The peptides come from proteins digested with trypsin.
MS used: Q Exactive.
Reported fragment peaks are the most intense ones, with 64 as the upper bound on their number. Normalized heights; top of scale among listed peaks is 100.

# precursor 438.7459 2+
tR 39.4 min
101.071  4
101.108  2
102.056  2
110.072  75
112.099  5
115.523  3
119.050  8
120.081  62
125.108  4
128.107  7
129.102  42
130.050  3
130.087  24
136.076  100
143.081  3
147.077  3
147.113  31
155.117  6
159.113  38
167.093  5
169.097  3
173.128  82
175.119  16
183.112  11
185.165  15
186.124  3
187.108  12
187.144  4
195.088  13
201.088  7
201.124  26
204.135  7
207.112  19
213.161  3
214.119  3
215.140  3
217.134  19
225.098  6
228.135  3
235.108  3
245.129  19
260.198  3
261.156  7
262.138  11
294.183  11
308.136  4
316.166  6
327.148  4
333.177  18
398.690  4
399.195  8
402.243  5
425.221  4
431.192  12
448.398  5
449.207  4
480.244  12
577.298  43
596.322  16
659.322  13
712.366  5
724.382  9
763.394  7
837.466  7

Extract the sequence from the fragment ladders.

Taking the precursor at m/z 438.7459 with its charge of 2+, we get a neutral mass of 875.477 Da.

y ions read from the C-terminal end; the starting point is water plus a proton (19.018):
y1 147.113: +128.095 = K
y2 262.138: +115.025 = D
y3 333.177: +71.039 = A
y4 480.244: +147.067 = F
y5 577.298: +97.054 = P
y? 763.394: +186.096 = a mass that would fit W, or S + V
Mass difference, last y ion to MH+: 113.09 = L/I

Together the steps give L[186.096]PFADK, with each open stretch written as its mass. L is written for L/I.

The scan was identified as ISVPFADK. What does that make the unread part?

186.096 Da is SV, whose residues add up to 186.100.
Peptide mass: 875.475 Da (calculated).

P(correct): 99%
Explained peaks: 101.108 = immonium K, 120.081 = immonium F, 129.102 = y1-H2O, 130.087 = y1-NH3, 147.113 = y1, 173.128 = a2, 183.112 = b2-H2O, 201.124 = b2, 262.138 = y2, 316.166 = PFA internal, 333.177 = y3, 431.192 = PFAD internal, 480.244 = y4, 577.298 = y5, 712.366 = b7-H2O, 763.394 = y7